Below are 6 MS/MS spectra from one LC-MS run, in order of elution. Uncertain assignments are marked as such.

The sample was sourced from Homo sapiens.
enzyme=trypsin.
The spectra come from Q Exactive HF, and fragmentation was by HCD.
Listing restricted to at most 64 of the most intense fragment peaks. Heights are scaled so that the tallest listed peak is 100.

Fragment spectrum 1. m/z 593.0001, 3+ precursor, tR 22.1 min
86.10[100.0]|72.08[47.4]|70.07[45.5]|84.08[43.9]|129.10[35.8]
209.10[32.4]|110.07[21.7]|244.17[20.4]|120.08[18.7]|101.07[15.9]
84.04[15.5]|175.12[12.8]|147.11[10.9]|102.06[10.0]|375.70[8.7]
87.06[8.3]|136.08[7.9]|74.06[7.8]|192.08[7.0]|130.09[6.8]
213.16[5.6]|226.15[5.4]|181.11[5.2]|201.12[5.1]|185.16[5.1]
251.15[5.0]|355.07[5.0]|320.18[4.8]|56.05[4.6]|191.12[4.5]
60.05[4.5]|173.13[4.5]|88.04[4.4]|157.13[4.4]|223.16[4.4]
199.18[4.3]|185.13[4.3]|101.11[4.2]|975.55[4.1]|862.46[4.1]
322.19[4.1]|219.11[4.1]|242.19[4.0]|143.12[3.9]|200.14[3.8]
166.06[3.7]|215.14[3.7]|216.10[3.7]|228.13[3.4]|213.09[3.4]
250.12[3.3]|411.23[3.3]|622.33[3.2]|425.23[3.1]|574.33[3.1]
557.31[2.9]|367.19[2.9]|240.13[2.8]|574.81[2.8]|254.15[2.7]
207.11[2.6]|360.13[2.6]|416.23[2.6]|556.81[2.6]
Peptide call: KIQDHQVVINC[Propionamide]AIPK
Certainty: strong
Other possibilities: none close
Calculated mass: 1775.9716 Da | Mass error: +3.8 ppm | Order taken from the database: K1-I2, Q3-H5, V8-I13
Ions assigned:
70.07  immonium P
72.08  immonium V
74.06  y1²⁺
84.04  immonium Q-NH3
84.08  immonium K-NH3
86.10  immonium L/I
87.06  immonium N
88.04  immonium D
101.07  immonium Q
101.11  a1
110.07  immonium H
129.10  y1-H2O
130.09  y1-NH3
147.11  y1
157.13  AI-CO internal
185.13  AI internal
185.16  VI-CO internal
200.14  QV-CO internal
213.16  VI internal
226.15  y2-H2O
228.13  QV internal
242.19  b2
244.17  y2
360.13  NC[Propionamide]A internal
367.19  b6-NH3²⁺
375.70  b6²⁺
416.23  b7-H2O²⁺
425.23  b7²⁺
622.33  b5

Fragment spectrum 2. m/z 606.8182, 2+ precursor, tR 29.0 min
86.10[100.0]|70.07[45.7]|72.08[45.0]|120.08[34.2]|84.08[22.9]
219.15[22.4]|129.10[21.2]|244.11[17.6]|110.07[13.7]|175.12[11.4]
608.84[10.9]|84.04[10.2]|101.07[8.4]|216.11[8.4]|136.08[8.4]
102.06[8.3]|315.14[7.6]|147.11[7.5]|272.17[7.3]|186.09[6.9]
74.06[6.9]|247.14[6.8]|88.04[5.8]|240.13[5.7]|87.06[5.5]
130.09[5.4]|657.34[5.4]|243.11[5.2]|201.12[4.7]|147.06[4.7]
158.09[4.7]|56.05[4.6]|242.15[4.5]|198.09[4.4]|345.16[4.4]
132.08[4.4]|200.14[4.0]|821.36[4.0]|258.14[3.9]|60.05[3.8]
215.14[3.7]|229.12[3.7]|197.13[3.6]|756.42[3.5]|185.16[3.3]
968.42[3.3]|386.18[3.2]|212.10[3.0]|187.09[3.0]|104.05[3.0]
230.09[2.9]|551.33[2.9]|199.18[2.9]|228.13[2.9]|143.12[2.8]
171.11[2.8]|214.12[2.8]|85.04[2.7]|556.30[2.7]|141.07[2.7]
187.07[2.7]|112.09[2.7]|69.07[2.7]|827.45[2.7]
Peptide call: GWAAAVTFHPR
Certainty: very strong
Other possibilities: none close
Calculated mass: 1211.6200 Da | Mass error: +1.5 ppm | Order taken from the database: G1-W2, F8-H9
Ions assigned:
70.07  immonium P
72.08  immonium V
74.06  immonium T
110.07  immonium H
112.09  immonium R-NH3
120.08  immonium F
158.09  y1-NH3
175.12  y1
214.12  AAA internal
216.11  a2
242.15  AAV internal
244.11  b2
272.17  y2
315.14  b3
386.18  b4
556.30  b6
657.34  b7
756.42  y6
827.45  y7

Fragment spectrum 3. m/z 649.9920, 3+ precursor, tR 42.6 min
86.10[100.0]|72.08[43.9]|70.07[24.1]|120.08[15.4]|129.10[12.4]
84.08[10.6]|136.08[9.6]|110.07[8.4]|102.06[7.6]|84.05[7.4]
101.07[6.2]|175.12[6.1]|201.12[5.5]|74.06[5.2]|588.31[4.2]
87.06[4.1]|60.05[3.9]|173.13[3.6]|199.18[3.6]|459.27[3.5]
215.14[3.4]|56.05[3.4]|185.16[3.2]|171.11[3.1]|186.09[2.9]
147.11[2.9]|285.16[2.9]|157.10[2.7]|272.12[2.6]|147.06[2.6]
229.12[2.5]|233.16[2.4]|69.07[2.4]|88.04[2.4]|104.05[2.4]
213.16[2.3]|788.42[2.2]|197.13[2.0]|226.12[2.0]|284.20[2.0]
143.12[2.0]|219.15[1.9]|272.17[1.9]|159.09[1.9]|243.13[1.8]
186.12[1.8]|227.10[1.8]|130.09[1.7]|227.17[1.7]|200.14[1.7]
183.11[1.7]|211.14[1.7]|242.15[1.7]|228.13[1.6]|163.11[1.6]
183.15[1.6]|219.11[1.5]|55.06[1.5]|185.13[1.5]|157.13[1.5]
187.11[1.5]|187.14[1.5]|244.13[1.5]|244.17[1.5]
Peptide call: GVESQGMLLC[Propionamide]ASIEGINR
Certainty: strong
Other possibilities: none close
Calculated mass: 1946.9554 Da | Mass error: -0.6 ppm | Order taken from the database: G1-V2, E3-I13, G15-N17
Ions assigned:
60.05  immonium S
72.08  immonium V
84.05  immonium E-H2O
86.10  immonium L/I
87.06  immonium N
101.07  immonium Q
102.06  immonium E
104.05  immonium M
129.10  a2
143.12  GI-CO internal
157.10  b2
171.11  GI internal
173.13  SI-CO internal
175.12  y1
183.11  SI-H2O internal
186.09  QG internal
199.18  LL-CO internal
200.14  IN-CO internal
201.12  SI internal
215.14  IE-CO internal
227.17  LL internal
228.13  IN internal
229.12  VE internal
243.13  IE internal
285.16  GIN internal
459.27  y4
588.31  y5

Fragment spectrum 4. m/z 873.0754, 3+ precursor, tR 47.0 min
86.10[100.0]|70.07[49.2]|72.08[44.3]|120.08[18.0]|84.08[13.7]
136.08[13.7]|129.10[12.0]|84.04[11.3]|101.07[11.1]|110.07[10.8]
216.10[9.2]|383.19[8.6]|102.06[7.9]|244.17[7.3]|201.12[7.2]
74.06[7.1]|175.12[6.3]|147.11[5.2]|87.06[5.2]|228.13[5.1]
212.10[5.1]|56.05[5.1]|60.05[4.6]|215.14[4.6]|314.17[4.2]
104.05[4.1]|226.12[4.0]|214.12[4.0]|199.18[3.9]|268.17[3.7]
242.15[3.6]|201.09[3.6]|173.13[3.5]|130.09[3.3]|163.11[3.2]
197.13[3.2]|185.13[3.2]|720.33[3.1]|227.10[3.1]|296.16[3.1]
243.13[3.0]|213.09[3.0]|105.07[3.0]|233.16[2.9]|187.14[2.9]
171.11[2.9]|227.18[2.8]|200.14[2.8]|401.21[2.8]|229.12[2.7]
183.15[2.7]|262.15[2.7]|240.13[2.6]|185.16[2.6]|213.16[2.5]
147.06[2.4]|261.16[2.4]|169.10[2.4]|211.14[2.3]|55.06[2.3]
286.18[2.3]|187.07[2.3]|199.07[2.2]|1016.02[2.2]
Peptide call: SQMESMLISGYALNC[Propionamide]VVGSQGM[Oxidation]PK
Certainty: weak
Other possibilities: SQMESM[Oxidation]LISGYALNC[Propionamide]VVGSQGMPK - very weak
The doubt is over which residue is modified.
Ions assigned, taking the likeliest candidate:
60.05  a1
70.07  immonium P
72.08  immonium V
74.06  y1²⁺
84.04  immonium E-H2O
84.08  immonium K-NH3
86.10  immonium L/I
87.06  immonium N
101.07  immonium Q
102.06  immonium E
104.05  immonium M
129.10  y1-H2O
130.09  y1-NH3
136.08  immonium Y
147.11  y1
173.13  IS-CO internal
185.13  AL internal
199.07  b2-NH3
199.18  LI-CO internal
200.14  LN-CO internal
201.12  IS internal
216.10  b2
227.18  LI internal
228.13  LN internal
244.17  y2
720.33  y7

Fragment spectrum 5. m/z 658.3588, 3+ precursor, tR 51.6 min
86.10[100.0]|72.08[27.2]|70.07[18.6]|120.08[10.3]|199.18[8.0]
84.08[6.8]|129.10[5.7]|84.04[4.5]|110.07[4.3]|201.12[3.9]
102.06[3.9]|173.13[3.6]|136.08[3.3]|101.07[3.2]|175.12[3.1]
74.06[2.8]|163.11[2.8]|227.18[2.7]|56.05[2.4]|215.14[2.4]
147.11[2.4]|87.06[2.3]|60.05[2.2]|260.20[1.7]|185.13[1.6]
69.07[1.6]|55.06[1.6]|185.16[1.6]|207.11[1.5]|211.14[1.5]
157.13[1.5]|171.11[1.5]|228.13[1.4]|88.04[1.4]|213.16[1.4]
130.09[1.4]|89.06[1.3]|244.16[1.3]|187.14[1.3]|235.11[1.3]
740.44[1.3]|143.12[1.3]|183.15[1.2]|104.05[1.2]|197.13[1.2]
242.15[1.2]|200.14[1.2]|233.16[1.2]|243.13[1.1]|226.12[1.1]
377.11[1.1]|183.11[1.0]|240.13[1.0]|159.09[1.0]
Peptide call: LLGM[Oxidation]GDIEGLIDKVNELK
Certainty: weak
Other possibilities: none close
Ions assigned:
72.08  immonium V
74.06  y1²⁺
84.04  immonium E-H2O
84.08  immonium K-NH3
86.10  immonium L/I
87.06  immonium N
88.04  immonium D
102.06  immonium E
104.05  immonium M
129.10  y1-H2O
130.09  y1-NH3
143.12  LG-CO internal
147.11  y1
171.11  LG internal
199.18  a2
215.14  IE-CO internal
227.18  b2
243.13  IE internal
260.20  y2
377.11  GM[Oxidation]GD internal

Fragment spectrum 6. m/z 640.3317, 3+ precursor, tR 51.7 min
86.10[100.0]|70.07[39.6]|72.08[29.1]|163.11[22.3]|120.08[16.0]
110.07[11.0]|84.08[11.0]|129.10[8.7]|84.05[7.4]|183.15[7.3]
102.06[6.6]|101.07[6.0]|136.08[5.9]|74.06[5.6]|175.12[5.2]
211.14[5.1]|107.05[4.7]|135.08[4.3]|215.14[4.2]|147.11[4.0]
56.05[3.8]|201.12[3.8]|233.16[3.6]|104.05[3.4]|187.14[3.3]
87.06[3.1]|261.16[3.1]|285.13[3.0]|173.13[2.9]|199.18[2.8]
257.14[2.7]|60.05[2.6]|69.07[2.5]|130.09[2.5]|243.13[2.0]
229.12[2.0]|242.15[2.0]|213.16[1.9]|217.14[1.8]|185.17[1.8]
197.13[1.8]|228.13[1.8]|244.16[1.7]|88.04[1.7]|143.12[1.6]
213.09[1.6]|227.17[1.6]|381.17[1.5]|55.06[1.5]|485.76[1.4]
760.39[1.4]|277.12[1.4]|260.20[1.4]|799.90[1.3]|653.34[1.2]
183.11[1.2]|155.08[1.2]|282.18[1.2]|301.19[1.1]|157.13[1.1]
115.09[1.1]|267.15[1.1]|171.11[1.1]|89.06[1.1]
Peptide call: EM[Oxidation]IFEVLAPLAENDAIK
Certainty: strong
Other possibilities: none close
Calculated mass: 1917.9758 Da | Mass error: -1.3 ppm | Order taken from the database: E1-A8, P9-L10, A11-A15
Ions assigned:
70.07  immonium P
72.08  immonium V
74.06  y1²⁺
84.05  immonium E-H2O
84.08  immonium K-NH3
86.10  immonium L/I
87.06  immonium N
88.04  immonium D
102.06  a1
104.05  immonium M
120.08  immonium F
129.10  y1-H2O
130.09  y1-NH3
147.11  y1
183.15  PL-CO internal
185.17  VL-CO internal
201.12  EV-CO internal
211.14  PL internal
213.09  b2-CH4SO
213.16  VL internal
229.12  EV internal
233.16  IF-CO internal
260.20  y2
261.16  IF internal
277.12  FE internal
282.18  LAP internal
485.76  y9²⁺
760.39  y7